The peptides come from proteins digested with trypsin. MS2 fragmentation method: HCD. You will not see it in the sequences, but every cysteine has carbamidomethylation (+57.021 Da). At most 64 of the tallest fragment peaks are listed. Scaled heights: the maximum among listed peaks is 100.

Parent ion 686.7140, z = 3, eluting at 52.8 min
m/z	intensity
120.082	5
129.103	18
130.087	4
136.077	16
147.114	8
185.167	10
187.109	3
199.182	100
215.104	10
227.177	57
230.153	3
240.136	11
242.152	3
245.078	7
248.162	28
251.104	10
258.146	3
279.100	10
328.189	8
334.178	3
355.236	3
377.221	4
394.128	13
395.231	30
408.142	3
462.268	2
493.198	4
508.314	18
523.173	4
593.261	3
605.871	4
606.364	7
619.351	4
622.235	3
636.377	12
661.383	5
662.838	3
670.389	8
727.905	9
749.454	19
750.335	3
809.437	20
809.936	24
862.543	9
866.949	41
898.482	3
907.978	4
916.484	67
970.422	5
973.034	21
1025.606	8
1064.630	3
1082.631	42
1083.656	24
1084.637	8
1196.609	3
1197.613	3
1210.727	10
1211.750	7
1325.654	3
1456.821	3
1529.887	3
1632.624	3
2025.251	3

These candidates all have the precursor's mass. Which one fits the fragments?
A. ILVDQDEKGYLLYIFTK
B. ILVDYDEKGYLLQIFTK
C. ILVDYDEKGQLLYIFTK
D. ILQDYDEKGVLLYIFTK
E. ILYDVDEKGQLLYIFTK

Answer: B
b and y ions with a match: 9 for A, 18 for B, 15 for C, 8 for D and 13 for E.

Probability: 0.99
Identified fragments:
199.182 → a(2)
916.484 → y(15) 2+
227.177 → b(2)
1082.631 → y(9)
866.949 → y(14) 2+
395.231 → y(3)
248.162 → y(2)
809.936 → y(13) 2+ isotope
973.034 → y(16) 2+
809.437 → y(13) 2+
749.454 → y(6)
129.103 → y(1)-H2O
508.314 → y(4)
136.077 → Imm-Y
394.128 → internal DYD
636.377 → y(5)
240.136 → internal EK-H2O
279.100 → internal DY
251.104 → internal DY-CO
215.104 → internal VD
1210.727 → y(10)
862.543 → y(7)
727.905 → y(12) 2+
1025.606 → y(8)
670.389 → y(11) 2+
328.189 → internal LVD
147.114 → y(1)
245.078 → internal DE
661.383 → y(11)-H2O 2+
120.082 → Imm-F
523.173 → internal DYDE
493.198 → internal VDYD
130.087 → y(1)-NH3
619.351 → y(5)-NH3
907.978 → y(15)-NH3 2+
377.221 → y(3)-H2O
605.871 → y(10) 2+
242.152 → internal LQ
408.142 → internal YDE
187.109 → internal VD-CO
355.236 → internal LLQ
230.153 → y(2)-H2O
334.178 → internal GYL
1064.630 → y(9)-H2O
258.146 → internal EK